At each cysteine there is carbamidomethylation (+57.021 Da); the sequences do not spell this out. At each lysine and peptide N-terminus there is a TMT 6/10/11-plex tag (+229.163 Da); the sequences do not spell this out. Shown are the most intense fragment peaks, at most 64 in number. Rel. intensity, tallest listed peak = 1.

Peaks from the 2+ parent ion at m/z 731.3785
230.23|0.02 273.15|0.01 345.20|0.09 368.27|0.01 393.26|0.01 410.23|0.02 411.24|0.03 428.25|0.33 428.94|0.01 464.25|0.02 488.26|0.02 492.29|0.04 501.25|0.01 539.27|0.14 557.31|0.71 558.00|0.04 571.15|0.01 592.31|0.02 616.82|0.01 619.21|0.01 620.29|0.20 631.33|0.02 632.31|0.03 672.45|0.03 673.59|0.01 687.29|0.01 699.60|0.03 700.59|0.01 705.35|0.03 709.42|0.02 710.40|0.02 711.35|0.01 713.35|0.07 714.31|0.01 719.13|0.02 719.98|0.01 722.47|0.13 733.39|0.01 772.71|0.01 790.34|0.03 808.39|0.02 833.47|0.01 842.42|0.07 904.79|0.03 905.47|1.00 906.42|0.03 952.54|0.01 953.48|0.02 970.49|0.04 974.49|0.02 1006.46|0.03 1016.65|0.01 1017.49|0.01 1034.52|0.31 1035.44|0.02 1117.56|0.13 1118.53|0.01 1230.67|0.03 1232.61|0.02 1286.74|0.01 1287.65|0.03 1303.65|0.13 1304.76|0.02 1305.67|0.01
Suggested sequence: DFQIGDEPVGR, 99%
Modifications: only the fixed ones
Matched intensity: 81%
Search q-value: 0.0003
Protein: Peptidyl-prolyl cis-trans isomerase B (Ppib, P24368)
Residues: 49-59
Specificity: one end was not made by the enzyme
Marked peaks: 345.20 b1 | 411.24 y4-NH3 | 428.25 y4 | 492.29 b2 | 539.27 y5-H2O | 557.31 y5 | 620.29 b3 | 672.45 y6 | 673.59 y6 isotope | 705.35 a4 | 722.47 precursor-H2O++ | 790.34 b5 | 842.42 y8 | 905.47 b6 | 906.42 b6 isotope | 953.48 y9-NH3 | 970.49 y9 | 1006.46 a7 | 1034.52 b7 | 1035.44 b7 isotope | 1117.56 y10 | 1118.53 y10 isotope | 1230.67 b9 | 1287.65 b10

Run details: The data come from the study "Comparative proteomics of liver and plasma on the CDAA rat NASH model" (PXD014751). organism=Rattus norvegicus. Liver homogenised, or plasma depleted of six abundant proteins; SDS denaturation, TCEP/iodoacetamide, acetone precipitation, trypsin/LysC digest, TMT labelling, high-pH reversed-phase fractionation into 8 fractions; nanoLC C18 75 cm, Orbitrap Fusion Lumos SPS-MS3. Experimental condition: strain: Han Wistar (RjHan:WI); time: 12 weeks on diet; diet: CDAA and CSAA animals mixed in one TMT plex. Enzyme: trypsin. The mass spectrometer used was Orbitrap Fusion Lumos, with CID as the fragmentation method. MS2 resolution: low (0.5 m/z tolerance).